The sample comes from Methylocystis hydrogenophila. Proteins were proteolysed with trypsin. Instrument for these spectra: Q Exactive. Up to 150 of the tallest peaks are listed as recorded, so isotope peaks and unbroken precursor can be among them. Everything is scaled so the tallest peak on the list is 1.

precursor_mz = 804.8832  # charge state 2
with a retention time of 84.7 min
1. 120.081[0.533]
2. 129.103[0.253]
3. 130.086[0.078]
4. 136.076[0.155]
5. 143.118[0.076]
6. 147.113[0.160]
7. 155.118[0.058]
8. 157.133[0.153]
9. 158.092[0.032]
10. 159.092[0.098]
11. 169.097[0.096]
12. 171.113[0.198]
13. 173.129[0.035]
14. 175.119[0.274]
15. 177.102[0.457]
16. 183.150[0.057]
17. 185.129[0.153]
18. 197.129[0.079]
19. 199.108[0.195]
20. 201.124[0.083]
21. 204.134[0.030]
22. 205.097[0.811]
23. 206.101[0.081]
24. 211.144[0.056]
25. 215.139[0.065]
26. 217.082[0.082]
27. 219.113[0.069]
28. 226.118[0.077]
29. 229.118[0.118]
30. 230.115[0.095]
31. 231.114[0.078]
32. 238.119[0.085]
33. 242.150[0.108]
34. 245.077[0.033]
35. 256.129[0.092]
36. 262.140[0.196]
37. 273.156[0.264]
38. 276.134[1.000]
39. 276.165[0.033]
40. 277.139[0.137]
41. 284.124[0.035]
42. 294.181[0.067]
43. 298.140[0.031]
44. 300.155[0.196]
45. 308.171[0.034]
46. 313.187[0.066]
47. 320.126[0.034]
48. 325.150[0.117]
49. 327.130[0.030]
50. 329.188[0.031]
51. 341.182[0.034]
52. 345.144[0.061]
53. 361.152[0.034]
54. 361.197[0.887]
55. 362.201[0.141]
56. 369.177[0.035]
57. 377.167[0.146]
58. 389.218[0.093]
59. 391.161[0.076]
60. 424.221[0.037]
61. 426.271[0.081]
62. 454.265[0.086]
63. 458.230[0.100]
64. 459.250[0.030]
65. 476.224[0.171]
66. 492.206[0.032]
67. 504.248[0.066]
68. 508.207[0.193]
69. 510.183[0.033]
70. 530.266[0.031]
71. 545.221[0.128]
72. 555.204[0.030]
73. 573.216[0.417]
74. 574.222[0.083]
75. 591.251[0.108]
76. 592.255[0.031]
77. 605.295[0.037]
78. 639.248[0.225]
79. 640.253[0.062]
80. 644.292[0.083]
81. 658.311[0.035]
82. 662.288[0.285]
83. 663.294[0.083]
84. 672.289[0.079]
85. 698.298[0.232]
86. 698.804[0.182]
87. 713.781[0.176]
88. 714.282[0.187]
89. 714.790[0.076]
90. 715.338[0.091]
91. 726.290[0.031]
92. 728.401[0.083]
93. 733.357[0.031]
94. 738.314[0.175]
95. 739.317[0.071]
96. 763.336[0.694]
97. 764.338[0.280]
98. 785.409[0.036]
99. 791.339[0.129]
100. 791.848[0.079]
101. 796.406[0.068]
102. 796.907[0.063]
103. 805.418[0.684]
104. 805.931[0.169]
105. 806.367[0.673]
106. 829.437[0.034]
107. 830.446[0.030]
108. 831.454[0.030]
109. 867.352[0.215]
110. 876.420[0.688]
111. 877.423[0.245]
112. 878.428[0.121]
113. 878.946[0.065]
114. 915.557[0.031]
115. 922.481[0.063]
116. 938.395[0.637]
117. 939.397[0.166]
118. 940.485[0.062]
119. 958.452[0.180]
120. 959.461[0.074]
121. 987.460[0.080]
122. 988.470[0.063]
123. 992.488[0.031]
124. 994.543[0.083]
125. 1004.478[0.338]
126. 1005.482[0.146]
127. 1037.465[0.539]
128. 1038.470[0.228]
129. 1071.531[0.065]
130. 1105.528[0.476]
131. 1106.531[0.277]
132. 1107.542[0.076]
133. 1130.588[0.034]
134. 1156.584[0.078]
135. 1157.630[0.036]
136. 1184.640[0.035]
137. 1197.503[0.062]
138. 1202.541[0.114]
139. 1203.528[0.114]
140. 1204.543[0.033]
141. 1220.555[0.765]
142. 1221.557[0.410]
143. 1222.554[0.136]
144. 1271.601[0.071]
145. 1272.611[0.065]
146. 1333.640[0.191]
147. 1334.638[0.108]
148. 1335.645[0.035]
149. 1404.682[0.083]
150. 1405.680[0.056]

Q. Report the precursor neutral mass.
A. A neutral mass of 1607.752 Da follows from (m/z − 1.00728) × 2.

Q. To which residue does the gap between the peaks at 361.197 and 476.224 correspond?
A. The separation is 115.027, consistent with aspartate (D) at residue mass 115.027.

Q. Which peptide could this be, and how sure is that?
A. GFALDTQLTADDWR
Conf.: very strong

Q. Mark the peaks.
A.
  120.081 Imm-F
  157.133 int. AL-28
  158.092 y1-17
  159.092 Imm-W
  175.119 y1
  177.102 a2
  185.129 int. AL
  197.129 int. LT-18
  201.124 int. LD-28
  205.097 b2
  206.101 b2+i
  215.139 int. LT
  217.082 int. DT
  219.113 int. FA
  229.118 int. LD
  230.115 int. TQ
  242.150 int. QL
  276.134 b3
  277.139 b3+i
  300.155 int. ALD
  361.197 y2
  362.201 y2+i
  389.218 b4
  476.224 y3
  504.248 b5
  591.251 y4
  592.255 y4+i
  605.295 b6
  658.311 y11-18(2+)
  662.288 y5
  663.294 y5+i
  715.338 b7-18
  733.357 b7
  763.336 y6
  764.338 y6+i
  876.420 y7
  877.423 y7+i
  878.428 y7+2i
  987.460 y8-17
  988.470 y8-17+i
  1004.478 y8
  1005.482 y8+i
  1105.528 y9
  1106.531 y9+i
  1107.542 y9+2i
  1202.541 y10-18
  1203.528 y10-17
  1220.555 y10
  1221.557 y10+i
  1222.554 y10+2i
  1333.640 y11
  1334.638 y11+i
  1335.645 y11+2i
  1404.682 y12
  1405.680 y12+i

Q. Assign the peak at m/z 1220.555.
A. The ion at m/z 1220.555 is y10, corresponding to the last 10 residues (DTQLTADDWR), charge 1+.